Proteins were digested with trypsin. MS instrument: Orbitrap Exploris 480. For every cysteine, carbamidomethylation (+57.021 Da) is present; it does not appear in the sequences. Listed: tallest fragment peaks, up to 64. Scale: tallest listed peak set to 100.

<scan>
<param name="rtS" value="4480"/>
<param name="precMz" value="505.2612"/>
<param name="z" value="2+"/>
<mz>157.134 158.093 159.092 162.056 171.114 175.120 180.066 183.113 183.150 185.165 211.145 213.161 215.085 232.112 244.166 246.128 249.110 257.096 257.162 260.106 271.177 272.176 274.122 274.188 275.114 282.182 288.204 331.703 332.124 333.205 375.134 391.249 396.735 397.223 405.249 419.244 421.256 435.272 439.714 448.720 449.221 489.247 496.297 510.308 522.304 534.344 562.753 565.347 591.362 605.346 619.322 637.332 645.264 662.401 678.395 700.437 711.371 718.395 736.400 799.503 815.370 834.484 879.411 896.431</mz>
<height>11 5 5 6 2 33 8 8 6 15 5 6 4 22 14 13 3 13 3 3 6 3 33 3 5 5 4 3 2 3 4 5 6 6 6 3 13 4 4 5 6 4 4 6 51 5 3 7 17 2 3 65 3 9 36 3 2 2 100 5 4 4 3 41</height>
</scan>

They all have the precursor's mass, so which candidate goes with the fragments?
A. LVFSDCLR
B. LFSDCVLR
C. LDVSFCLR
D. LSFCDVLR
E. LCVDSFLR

Answer: E
b and y ions that find a matching peak: 5 for A, 4 for B, 4 for C, 4 for D and 9 for E.

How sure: 0.99
Marked peaks:
158.093	y1-NH3
175.120	y1
232.112	CV-CO internal
246.128	a2
260.106	CV internal
271.177	y2-NH3
274.122	b2
288.204	y2
375.134	CVD internal
435.272	y3
439.714	y7-H2O++
448.720	y7++
522.304	y4
619.322	y5-H2O
637.332	y5
718.395	y6-H2O
736.400	y6
879.411	y7-NH3
896.431	y7